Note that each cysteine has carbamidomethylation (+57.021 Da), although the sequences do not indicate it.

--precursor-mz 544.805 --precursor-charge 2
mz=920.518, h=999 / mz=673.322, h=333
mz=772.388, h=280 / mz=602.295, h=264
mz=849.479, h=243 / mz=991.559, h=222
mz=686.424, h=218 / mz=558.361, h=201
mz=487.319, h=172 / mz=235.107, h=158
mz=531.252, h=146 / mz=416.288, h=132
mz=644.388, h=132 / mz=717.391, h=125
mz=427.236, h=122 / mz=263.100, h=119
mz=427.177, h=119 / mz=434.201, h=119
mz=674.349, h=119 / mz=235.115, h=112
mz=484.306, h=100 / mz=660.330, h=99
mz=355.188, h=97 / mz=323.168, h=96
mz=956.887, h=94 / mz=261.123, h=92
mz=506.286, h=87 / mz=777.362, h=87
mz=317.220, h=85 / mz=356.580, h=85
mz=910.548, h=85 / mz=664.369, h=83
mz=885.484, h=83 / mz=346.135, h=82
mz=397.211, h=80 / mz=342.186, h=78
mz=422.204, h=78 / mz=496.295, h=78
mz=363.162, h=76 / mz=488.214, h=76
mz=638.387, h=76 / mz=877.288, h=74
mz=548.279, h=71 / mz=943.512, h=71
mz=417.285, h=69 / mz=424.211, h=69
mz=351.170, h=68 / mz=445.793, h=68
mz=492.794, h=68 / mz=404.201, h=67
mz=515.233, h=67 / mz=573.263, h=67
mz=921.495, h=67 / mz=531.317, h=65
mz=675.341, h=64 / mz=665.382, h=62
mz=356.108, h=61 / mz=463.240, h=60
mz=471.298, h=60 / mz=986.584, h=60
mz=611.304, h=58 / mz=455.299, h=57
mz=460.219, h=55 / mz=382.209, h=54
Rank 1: PAAYQAAVIGK
Estimated confidence: 99%
Calculated mass: 1087.6026 Da
Bonds covered: 9 of 10
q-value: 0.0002
Protein match: Transketolase (CCNA_03735, A0A0H3CFS6)
Taxon: Caulobacter vibrioides
Observed mass: 1087.595 Da
Termini: one end was not made by the enzyme
Residues the ladder does not order: G10-K11
Interpreted peaks:
mz=920.518, h=999, annotation=y9 / mz=673.322, h=333, annotation=b7
mz=772.388, h=280, annotation=b8 / mz=602.295, h=264, annotation=b6
mz=849.479, h=243, annotation=y8 / mz=991.559, h=222, annotation=y10
mz=686.424, h=218, annotation=y7 / mz=558.361, h=201, annotation=y6
mz=487.319, h=172, annotation=y5 / mz=235.107, h=158, annotation=int. AY
mz=531.252, h=146, annotation=b5 / mz=416.288, h=132, annotation=y4
mz=644.388, h=132, annotation=unassigned / mz=717.391, h=125, annotation=unassigned
mz=427.236, h=122, annotation=unassigned / mz=263.100, h=119, annotation=unassigned
mz=427.177, h=119, annotation=unassigned / mz=434.201, h=119, annotation=int. AAYQ
mz=674.349, h=119, annotation=unassigned / mz=235.115, h=112, annotation=unassigned
mz=484.306, h=100, annotation=unassigned / mz=660.330, h=99, annotation=unassigned
mz=355.188, h=97, annotation=unassigned / mz=323.168, h=96, annotation=unassigned
mz=956.887, h=94, annotation=unassigned / mz=261.123, h=92, annotation=unassigned
mz=506.286, h=87, annotation=unassigned / mz=777.362, h=87, annotation=unassigned
mz=317.220, h=85, annotation=y3 / mz=356.580, h=85, annotation=unassigned
mz=910.548, h=85, annotation=unassigned / mz=664.369, h=83, annotation=unassigned
mz=885.484, h=83, annotation=b9 / mz=346.135, h=82, annotation=unassigned
mz=397.211, h=80, annotation=unassigned / mz=342.186, h=78, annotation=unassigned
mz=422.204, h=78, annotation=unassigned / mz=496.295, h=78, annotation=unassigned
mz=363.162, h=76, annotation=unassigned / mz=488.214, h=76, annotation=unassigned
mz=638.387, h=76, annotation=unassigned / mz=877.288, h=74, annotation=unassigned
mz=548.279, h=71, annotation=unassigned / mz=943.512, h=71, annotation=unassigned
mz=417.285, h=69, annotation=unassigned / mz=424.211, h=69, annotation=unassigned
mz=351.170, h=68, annotation=unassigned / mz=445.793, h=68, annotation=unassigned
mz=492.794, h=68, annotation=unassigned / mz=404.201, h=67, annotation=unassigned
mz=515.233, h=67, annotation=unassigned / mz=573.263, h=67, annotation=unassigned
mz=921.495, h=67, annotation=unassigned / mz=531.317, h=65, annotation=unassigned
mz=675.341, h=64, annotation=unassigned / mz=665.382, h=62, annotation=unassigned
mz=356.108, h=61, annotation=unassigned / mz=463.240, h=60, annotation=unassigned
mz=471.298, h=60, annotation=unassigned / mz=986.584, h=60, annotation=unassigned
mz=611.304, h=58, annotation=unassigned / mz=455.299, h=57, annotation=unassigned
mz=460.219, h=55, annotation=unassigned / mz=382.209, h=54, annotation=unassigned

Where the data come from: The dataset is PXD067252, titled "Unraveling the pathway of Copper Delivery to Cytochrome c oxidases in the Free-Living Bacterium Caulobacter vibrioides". The biological source of the sample is Caulobacter vibrioides NA1000. The study examines how Caulobacter vibrioides delivers copper to its aa3-type and cbb3-type cytochrome c oxidases, including the roles of the FixI ATPase, the PccA chaperone, CtaG and the outer membrane receptor TccA. Label-free proteomics compared whole-cell proteomes of wild type and Cu-trafficking or oxidase mutants, and of cells grown aerobically or microaerobically in PYE medium. The digest was prepared with trypsin. Instrument of acquisition: timsTOF Pro.